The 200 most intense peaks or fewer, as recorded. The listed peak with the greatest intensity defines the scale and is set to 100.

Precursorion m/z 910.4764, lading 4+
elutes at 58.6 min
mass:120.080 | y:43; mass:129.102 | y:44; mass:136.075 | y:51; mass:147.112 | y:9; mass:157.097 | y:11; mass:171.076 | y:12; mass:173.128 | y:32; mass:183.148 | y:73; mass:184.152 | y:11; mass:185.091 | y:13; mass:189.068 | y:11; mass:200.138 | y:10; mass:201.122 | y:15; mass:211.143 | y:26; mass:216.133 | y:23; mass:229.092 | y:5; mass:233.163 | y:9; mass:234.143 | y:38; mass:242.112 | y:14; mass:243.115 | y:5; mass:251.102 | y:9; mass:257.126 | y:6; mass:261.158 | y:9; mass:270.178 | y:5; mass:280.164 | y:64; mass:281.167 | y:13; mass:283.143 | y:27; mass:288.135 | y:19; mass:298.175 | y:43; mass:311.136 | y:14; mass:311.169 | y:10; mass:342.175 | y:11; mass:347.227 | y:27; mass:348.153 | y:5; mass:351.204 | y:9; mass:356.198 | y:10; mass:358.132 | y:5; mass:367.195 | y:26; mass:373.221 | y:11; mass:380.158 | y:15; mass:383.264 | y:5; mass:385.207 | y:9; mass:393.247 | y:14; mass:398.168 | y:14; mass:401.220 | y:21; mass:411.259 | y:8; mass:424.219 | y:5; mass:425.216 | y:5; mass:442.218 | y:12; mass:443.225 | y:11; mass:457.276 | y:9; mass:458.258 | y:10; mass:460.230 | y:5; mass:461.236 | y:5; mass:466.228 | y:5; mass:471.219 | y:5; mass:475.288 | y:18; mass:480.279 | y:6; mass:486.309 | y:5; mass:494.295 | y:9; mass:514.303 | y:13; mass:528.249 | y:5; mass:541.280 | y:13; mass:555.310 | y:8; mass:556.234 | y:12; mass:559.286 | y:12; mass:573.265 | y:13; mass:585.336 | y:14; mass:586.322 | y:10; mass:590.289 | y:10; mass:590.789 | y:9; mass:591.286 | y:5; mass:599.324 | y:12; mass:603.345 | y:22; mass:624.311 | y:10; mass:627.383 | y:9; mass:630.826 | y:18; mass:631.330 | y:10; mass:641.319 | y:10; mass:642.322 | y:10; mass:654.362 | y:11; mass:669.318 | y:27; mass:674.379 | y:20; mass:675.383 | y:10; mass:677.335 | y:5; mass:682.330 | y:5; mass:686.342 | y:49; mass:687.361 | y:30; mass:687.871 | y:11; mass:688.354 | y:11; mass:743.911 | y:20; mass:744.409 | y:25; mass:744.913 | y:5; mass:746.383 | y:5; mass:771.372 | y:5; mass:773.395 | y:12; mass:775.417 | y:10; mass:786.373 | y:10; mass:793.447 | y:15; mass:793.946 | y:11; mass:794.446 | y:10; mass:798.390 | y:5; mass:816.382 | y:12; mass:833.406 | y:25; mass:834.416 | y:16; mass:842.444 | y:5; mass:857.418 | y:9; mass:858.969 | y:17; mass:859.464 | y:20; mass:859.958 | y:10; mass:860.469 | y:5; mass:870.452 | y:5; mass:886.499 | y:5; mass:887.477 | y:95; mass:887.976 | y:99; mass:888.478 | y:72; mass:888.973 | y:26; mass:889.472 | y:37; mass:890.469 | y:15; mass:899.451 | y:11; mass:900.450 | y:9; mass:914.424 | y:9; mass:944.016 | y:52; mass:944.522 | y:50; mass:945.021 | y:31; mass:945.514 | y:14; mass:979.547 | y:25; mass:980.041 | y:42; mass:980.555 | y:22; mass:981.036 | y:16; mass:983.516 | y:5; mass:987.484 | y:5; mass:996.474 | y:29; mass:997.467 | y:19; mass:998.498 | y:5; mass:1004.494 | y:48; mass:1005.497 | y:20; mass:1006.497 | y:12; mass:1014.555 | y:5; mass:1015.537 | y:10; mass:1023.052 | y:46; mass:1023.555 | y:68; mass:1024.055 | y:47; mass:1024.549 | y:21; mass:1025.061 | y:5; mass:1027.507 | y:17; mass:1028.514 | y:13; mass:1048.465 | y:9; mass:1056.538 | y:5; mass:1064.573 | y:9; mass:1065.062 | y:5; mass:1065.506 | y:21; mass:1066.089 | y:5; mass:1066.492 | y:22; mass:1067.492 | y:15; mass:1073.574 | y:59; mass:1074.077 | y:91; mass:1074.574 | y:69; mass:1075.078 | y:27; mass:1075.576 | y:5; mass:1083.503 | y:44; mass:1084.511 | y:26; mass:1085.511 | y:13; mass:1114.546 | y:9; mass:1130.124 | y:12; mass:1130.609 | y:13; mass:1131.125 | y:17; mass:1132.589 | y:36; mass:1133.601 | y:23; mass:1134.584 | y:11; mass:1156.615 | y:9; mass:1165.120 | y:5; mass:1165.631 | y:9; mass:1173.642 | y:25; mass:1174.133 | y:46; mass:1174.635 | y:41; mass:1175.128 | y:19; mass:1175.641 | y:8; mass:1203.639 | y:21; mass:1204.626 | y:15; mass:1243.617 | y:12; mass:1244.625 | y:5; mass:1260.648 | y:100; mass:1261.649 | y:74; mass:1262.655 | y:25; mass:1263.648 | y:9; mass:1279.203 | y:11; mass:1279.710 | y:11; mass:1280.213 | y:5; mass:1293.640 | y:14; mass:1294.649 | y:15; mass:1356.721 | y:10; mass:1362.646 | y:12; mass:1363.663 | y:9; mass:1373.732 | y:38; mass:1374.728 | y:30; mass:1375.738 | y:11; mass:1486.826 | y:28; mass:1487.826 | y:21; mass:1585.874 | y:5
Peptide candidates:
* SKENNIFYSPISITSALGMVLLGAKDNTAQQISK (confident, 99%)
PTMs: none | Chemical formula: C160H264N42O52S | Error: -7.2 ppm | Intensity explained: 75% | Backbone bonds with an ion: 27 of 33 | Protein: Serpin B4 (SERPINB4, P48594) | Taxon: Homo sapiens | Measured neutral mass: 3637.876 Da
Peak identities:
120.080  immonium F
129.102  y1-H2O
136.075  immonium Y
147.112  y1
157.097  internal SP-CO
173.128  internal IS-CO
183.148  internal PI-CO
184.152  internal PI-CO M+1
185.091  internal SP
189.068  internal GM
200.138  internal AK
201.122  internal IS
211.143  internal PI
216.133  b2
229.092  internal NN
233.163  internal IF-CO
234.143  y2
251.102  internal YS
261.158  internal IF
280.164  internal SPI-H2O
281.167  internal SPI-H2O M+1
283.143  internal FY-CO
288.135  internal GMV
298.175  internal SPI
311.136  internal FY
342.175  internal NNI
347.227  y3
348.153  internal YSP
358.132  internal ENN
380.158  internal FYS-H2O
383.264  internal VLLG
385.207  internal SPIS
398.168  internal FYS
401.220  internal LGMV
411.259  internal PISI
424.219  internal IFY
457.276  y4-H2O
458.258  y4-NH3
461.236  internal YSPI
471.219  internal ENNI
475.288  y4
556.234  b5-NH3
573.265  b5
585.336  y5-H2O
586.322  y5-NH3
603.345  y5
630.826  y12++
631.330  y12++ M+1
669.318  b6-NH3
674.379  y6
675.383  y6 M+1
682.330  b12-NH3++
686.342  b6
687.361  y13++
743.911  y14++
744.409  y14++ M+1
744.913  y14++ M+2
775.417  y7
793.447  y15++
793.946  y15++ M+1
794.446  y15++ M+2
816.382  b7-NH3
833.406  b7
834.416  b7 M+1
858.969  y16++
859.464  y16++ M+1
859.958  y16++ M+2
887.477  y17++
887.976  y17++ M+1
888.478  y17++ M+2
888.973  y17++ M+3
944.016  y18++
944.522  y18++ M+1
945.021  y18++ M+2
945.514  y18++ M+3
996.474  b8
1004.494  y9
1005.497  y9 M+1
1006.497  y9 M+2
1023.052  y20++
1023.555  y20++ M+1
1024.055  y20++ M+2
1024.549  y20++ M+3
1027.507  b19++
1064.573  y21-H2O++
1065.506  b9-H2O
1073.574  y21++
1074.077  y21++ M+1
1074.574  y21++ M+2
1075.078  y21++ M+3
1083.503  b9
1084.511  b9 M+1
1085.511  b9 M+2
1130.124  y22++
1132.589  y10
1133.601  y10 M+1
1165.120  y23-NH3++
1165.631  y23-NH3++ M+1
1173.642  y23++
1203.639  y11
1243.617  y12-NH3
1244.625  y12-NH3 M+1
1260.648  y12
1261.649  y12 M+1
1262.655  y12 M+2
1263.648  y12 M+3
1293.640  b11
1294.649  b11 M+1
1362.646  b12-H2O
1373.732  y13
1374.728  y13 M+1
1375.738  y13 M+2
1486.826  y14
1487.826  y14 M+1
1585.874  y15

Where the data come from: The sample was sourced from Homo sapiens. Cleavage enzyme: trypsin. Precursor fragmentation: HCD.